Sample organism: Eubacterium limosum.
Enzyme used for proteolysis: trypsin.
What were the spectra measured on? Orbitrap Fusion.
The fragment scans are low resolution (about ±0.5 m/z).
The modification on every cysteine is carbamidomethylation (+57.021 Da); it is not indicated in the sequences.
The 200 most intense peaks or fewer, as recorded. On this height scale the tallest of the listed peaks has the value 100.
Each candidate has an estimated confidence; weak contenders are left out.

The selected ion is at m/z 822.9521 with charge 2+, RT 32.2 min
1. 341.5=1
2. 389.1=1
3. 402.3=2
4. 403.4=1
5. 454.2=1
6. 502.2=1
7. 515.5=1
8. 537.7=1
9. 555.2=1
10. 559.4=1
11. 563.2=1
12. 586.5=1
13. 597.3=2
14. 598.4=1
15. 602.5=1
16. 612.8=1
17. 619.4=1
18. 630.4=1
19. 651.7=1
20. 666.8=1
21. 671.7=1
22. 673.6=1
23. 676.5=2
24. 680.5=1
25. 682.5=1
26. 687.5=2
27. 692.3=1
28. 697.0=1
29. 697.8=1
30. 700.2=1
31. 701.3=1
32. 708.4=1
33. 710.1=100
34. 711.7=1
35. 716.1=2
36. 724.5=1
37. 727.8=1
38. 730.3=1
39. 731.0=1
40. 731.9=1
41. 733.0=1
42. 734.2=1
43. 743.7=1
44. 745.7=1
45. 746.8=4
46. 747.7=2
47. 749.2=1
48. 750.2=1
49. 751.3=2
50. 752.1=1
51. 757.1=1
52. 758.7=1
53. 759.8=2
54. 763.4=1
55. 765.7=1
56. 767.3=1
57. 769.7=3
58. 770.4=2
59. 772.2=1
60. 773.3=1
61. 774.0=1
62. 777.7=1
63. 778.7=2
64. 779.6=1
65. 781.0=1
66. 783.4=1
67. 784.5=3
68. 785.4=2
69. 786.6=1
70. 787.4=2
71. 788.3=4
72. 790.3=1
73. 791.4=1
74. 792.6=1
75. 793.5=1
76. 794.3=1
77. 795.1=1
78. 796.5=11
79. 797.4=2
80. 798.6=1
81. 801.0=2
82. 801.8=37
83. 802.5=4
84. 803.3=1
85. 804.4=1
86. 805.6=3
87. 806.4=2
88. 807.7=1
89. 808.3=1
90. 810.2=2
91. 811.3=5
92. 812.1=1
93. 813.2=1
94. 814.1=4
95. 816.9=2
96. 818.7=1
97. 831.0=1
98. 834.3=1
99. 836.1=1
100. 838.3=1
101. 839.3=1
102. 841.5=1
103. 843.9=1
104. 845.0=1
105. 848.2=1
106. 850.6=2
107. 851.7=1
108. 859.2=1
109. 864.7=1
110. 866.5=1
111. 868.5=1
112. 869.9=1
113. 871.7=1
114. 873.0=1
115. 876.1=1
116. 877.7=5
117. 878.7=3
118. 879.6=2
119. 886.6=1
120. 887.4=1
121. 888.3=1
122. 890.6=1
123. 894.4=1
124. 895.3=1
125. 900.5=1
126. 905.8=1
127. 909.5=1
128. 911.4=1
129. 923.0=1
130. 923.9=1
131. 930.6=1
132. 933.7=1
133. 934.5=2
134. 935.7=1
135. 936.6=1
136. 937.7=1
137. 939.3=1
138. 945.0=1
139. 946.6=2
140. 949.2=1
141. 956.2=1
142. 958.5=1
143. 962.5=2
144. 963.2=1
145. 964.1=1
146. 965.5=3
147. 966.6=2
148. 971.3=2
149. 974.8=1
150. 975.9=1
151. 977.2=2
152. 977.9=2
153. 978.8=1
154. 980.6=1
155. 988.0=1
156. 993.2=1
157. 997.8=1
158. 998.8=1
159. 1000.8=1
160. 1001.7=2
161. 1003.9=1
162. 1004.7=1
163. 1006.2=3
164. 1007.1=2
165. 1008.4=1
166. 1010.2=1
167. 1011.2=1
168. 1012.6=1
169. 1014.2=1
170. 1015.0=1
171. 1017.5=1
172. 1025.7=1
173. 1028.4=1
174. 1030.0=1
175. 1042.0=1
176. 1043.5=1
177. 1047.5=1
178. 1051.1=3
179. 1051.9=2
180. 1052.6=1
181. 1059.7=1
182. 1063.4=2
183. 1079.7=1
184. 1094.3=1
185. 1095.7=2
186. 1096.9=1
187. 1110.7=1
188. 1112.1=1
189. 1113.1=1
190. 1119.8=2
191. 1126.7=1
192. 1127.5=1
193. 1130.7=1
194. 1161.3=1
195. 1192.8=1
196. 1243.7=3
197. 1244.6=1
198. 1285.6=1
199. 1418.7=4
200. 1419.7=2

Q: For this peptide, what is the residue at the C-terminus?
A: Arginine, i.e. R.

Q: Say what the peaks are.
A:
mz,ion
965.5,y9+
1418.7,y13+
710.1,y13++
1243.7,b11+
814.1,precursor-H2O++
966.6,y9+ M+1
1244.6,b11+ M+1
1419.7,y13+ M+1

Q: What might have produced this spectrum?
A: LIPENIDYTAIGGLR (0.90)

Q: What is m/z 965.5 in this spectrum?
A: What appears at m/z 965.5 is y9+, namely the last 9 residues (DYTAIGGLR), charge 1+.